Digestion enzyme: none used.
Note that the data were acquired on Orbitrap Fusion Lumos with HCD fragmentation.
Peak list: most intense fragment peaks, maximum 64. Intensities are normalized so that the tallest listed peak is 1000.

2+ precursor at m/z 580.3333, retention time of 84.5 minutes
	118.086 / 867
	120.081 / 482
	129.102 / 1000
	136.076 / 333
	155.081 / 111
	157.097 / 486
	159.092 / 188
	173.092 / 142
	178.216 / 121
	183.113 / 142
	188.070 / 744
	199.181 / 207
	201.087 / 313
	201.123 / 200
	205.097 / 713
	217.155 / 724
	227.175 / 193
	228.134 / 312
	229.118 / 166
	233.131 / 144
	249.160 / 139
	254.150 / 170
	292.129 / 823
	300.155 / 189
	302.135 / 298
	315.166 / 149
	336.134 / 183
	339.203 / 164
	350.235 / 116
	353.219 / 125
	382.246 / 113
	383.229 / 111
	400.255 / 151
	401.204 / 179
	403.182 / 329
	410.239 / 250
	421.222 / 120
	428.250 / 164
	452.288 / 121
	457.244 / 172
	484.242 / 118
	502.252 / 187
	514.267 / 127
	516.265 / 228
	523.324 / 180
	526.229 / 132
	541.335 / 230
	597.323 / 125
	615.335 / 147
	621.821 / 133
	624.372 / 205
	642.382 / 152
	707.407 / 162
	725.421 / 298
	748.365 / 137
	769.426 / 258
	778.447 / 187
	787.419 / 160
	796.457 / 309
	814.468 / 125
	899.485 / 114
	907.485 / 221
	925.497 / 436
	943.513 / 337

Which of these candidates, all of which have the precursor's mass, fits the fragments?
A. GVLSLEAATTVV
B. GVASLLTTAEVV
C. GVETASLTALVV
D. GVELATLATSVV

B, peptide GVASLLTTAEVV. Totals of matched b and y ions: 4 for A, 10 for B, 4 for C and 4 for D.

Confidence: 99%
Peak assignments:
118.086 y1
129.102 a2
157.097 b2
217.155 y2
228.134 b3
300.155 int. AEV
302.135 int. TAE
315.166 b4
400.255 a5
401.204 int. TAEV
403.182 int. TTAE
410.239 b5-H2O
428.250 b5
523.324 b6-H2O
541.335 b6
624.372 b7-H2O
642.382 b7
725.421 b8-H2O
796.457 b9-H2O
814.468 b9
925.497 b10-H2O
943.513 b10